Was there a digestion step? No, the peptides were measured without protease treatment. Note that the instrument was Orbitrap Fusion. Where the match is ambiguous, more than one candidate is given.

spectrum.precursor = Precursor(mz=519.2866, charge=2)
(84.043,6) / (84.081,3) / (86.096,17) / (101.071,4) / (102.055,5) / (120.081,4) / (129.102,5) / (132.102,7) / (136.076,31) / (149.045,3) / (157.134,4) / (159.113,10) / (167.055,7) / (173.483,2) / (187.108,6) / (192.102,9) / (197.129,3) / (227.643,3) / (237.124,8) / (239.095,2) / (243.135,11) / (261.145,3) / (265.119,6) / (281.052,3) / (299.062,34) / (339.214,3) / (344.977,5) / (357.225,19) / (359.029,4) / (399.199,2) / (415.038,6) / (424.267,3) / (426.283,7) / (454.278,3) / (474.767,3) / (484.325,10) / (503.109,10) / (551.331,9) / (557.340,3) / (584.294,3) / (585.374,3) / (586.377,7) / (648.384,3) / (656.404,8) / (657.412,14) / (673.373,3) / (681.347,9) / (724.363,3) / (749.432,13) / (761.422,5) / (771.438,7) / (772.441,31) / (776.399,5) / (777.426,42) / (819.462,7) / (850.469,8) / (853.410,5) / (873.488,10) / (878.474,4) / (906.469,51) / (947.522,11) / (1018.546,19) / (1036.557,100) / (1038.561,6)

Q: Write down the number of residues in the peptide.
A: 9 residues in total.

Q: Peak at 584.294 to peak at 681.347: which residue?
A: The gap comes to 97.053. The residue that fits is proline (P), residue mass 97.053.

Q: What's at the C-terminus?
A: Leucine or isoleucine, written L/I.

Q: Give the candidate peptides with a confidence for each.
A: RLSPPPEEL
How sure: 0.99

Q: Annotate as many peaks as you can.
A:
y1: 132.102
y2: 261.145
y5: 584.294
y6: 681.347
b3: 357.225
b4: 454.278
b4++: 227.643
b5: 551.331
b6: 648.384
b7: 777.426
b8: 906.469
y2-H2O: 243.135
b3-H2O: 339.214
a4: 426.283
a7: 749.432
a8: 878.474
immonium L/I: 86.096
immonium E: 102.055

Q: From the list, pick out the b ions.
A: b3, b4, b5, b6, b7 and b8.

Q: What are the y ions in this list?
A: y1, y2, y5 and y6.

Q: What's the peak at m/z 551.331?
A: It is b5 at m/z 551.331: the first 5 residues (RLSPP), charge 1+.

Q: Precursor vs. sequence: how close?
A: Compared with the calculated m/z (519.2849), the error amounts to +3.2 ppm.